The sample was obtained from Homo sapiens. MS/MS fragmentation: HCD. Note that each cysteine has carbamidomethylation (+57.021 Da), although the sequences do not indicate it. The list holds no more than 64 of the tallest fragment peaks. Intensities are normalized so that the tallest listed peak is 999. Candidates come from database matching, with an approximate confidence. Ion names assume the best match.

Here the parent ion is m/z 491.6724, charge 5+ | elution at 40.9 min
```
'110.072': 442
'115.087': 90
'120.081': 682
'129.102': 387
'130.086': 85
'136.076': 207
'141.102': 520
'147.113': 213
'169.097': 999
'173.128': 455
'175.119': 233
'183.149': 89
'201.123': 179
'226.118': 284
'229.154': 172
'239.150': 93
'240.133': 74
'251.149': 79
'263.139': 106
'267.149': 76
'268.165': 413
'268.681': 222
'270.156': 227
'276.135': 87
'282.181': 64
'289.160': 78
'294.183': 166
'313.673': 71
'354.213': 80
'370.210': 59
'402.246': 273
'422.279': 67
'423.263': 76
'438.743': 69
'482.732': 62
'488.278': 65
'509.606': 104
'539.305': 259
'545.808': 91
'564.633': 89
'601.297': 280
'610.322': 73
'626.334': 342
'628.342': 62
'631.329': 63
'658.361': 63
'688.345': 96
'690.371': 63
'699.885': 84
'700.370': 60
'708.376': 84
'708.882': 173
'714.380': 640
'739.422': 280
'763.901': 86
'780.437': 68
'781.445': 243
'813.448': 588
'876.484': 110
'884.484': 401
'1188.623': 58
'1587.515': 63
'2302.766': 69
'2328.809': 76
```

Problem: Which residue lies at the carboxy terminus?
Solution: It is arginine (R).

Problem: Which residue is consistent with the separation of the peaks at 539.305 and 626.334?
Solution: Here the gap is 87.029, a match for serine (S) with its residue mass of 87.032.

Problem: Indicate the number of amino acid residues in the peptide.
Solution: Residue count: 21.

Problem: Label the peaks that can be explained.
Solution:
- immonium H, 110.072
- immonium F, 120.081
- b3-NH3^2, 169.097
- y1, 175.119
- b2, 226.118
- y4^2, 270.156
- y2, 289.160
- y5^2, 313.673
- b3, 354.213
- y6^2, 370.210
- y3, 402.246
- y7^2, 438.743
- y4, 539.305
- y9^2, 545.808
- y5, 626.334
- y12^2, 708.376
- y6, 739.422
- y13-NH3^2, 763.901
- y7, 876.484

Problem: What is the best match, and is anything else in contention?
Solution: PQKPLSLFQTSHTLHLSHLNR
ID confidence: very high
Close rivals: nothing close

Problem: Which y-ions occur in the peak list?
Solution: y1, y2, y3, y4, y5, y6, y7, y9 and y12.

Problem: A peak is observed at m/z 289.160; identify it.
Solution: m/z 289.160 is identified as y2, representing the last 2 residues (NR), charge 1+.

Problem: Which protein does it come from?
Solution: Cell cycle and apoptosis regulator protein 2 (CCAR2, Q8N163), residues 160 to 180.

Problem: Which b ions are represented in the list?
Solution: b2 and b3.